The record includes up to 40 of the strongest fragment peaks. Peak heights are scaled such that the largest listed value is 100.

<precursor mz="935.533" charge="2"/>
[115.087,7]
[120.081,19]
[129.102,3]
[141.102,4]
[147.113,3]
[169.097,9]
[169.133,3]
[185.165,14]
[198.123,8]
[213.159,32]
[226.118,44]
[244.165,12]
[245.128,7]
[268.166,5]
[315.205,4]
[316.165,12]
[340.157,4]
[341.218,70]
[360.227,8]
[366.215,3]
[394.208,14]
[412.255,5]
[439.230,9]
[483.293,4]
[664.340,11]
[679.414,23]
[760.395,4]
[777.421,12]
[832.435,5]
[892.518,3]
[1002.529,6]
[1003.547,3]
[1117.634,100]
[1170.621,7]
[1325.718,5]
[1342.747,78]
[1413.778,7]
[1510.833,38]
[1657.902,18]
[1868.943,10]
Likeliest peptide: VLFPAPQPQNVPVAAPPK
How sure: firm
Other possibilities: none close
Formula: C89H140N22O22 | Intensity explained: 90% | Cleavages seen: 12 of 17 | Source protein: NAD(P) transhydrogenase, mitochondrial isoform X1 (nnt, A0AC58I8H8) | Taxon: Danio rerio
Peak identities:
120.081: immonium F
129.102: y1-H2O
141.102: int PA-CO
147.113: y1
169.097: int PA
185.165: a2
198.123: int PQ-CO
213.159: b2
226.118: int PQ
244.165: y2
245.128: int FP
268.166: int PVA
316.165: int FPA
341.218: y3
360.227: b3
394.208: int PAPQ
412.255: y4
439.230: int PQNV
483.293: y5
664.340: int PQPQNV
679.414: y7
892.518: y9
1003.547: y10-NH3
1117.634: y11
1325.718: y13-NH3
1342.747: y13
1413.778: y14
1510.833: y15
1657.902: y16

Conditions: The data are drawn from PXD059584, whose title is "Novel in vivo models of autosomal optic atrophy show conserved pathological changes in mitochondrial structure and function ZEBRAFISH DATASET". Species: Danio rerio. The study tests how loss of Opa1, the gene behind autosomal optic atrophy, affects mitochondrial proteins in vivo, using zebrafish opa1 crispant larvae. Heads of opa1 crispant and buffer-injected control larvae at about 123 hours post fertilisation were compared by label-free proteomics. Sample details: material: larval heads. Peptides were generated by digestion with trypsin. The experiment used Q Exactive as its mass spectrometer. The software merged each recognised isotope cluster into one peak at charge 1.